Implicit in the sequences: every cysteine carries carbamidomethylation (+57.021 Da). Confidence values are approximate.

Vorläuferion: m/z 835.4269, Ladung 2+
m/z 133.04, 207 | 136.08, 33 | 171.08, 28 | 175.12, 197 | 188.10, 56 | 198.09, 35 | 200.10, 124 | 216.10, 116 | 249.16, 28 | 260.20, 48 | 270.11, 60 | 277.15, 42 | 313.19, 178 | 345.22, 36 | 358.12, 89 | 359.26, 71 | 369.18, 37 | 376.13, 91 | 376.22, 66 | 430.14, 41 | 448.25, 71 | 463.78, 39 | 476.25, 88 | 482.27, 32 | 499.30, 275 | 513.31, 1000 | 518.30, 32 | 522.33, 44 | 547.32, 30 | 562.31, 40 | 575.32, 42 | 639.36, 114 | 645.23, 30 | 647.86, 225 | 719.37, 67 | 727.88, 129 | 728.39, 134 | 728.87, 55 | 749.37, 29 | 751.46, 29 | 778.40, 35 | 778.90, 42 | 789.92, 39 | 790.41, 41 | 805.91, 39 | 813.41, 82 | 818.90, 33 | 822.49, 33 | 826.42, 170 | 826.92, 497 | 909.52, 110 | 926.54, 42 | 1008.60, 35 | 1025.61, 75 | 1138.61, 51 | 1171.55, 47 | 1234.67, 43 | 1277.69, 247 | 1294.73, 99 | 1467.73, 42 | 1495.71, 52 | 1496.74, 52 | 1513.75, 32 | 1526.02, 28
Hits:
#1 NTCPGDVSALRPGGIR (prob. 90%)
Chemical formula: C68H116N24O23S
Calculated mass: 1668.8366 Da
Intensity explained: 75%
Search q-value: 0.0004
Order not fixed by the main ion series: P4-D6, S8-R11, P12-I15
Assigned peaks: immonium C(cam) 133.04, y1 175.12, a2 188.10, b2-H2O 198.09, b2 216.10, internal PGD 270.11, b3-H2O 358.12, internal PGDV 369.18, b3 376.13, internal CPGD 430.14, y9(2+) 463.78, y5-NH3 482.27, y5 499.30, y10(2+) 513.31, y11-NH3(2+) 562.31, y13-NH3(2+) 639.36, b6 645.23, y13(2+) 647.86, y14-NH3(2+) 719.37, y14(2+) 727.88, y14(2+)+i 728.39, y7-NH3 751.46, y15(2+) 778.40, y15(2+)+i 778.90, y8-NH3 822.49, precursor-H2O(2+) 826.42, precursor-NH3(2+) 826.92, y9-NH3 909.52, y9 926.54, y10-NH3 1008.60, y10 1025.61, b11 1171.55, y13-NH3 1277.69, y13 1294.73, a15 1467.73, b15 1495.71

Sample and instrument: For digestion, trypsin was used. Fragmentation = HCD.